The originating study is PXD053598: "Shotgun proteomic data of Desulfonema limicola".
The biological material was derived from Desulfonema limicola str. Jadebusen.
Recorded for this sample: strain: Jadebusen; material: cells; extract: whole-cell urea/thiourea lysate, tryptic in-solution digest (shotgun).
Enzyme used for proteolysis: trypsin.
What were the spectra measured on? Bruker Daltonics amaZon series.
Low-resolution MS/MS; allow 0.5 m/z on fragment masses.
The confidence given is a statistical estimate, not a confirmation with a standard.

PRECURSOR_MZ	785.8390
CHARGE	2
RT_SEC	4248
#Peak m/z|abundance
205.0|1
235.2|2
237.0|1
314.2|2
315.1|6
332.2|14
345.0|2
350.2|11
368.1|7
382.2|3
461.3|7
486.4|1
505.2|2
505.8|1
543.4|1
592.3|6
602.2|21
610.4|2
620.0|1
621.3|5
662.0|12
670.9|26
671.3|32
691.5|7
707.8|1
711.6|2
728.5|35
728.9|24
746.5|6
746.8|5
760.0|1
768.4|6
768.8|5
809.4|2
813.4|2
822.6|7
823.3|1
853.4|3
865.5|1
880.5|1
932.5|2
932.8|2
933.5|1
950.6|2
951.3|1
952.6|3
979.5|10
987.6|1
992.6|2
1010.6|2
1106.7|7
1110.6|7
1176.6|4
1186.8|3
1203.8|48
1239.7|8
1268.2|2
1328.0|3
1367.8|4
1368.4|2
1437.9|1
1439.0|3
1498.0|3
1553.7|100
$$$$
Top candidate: DDHPGVQMVMEQGK, 99%
PTMs: none | Formula: C64H103N19O23S2 | Theoretical neutral mass: 1569.6916 Da | Error: -17.9 ppm | Share of listed intensity explained: 51% | Cleavages seen: 11 of 13 | Protein match: sulfate adenylyltransferase (sat, A0A975BEK4) | Species: Desulfonema limicola | Neutral mass: 1569.663 Da | Order not fixed by the main ion series: G5-V6, G13-K14
Marked peaks:
332.2	y(3)
461.3	y(4)
592.3	y(5)
691.5	y(6)
822.6	y(7)
950.6	y(8)
1106.7	y(10)
1203.8	y(11)
602.2	y(11)++
671.3	y(12)++
728.5	y(13)++
368.1	b(3)
621.3	b(6)
979.5	b(9)
1110.6	b(10)
1239.7	b(11)
1367.8	b(12)
932.5	y(8)-H2O
1186.8	y(11)-NH3
662.0	y(12)-H2O++
350.2	b(3)-H2O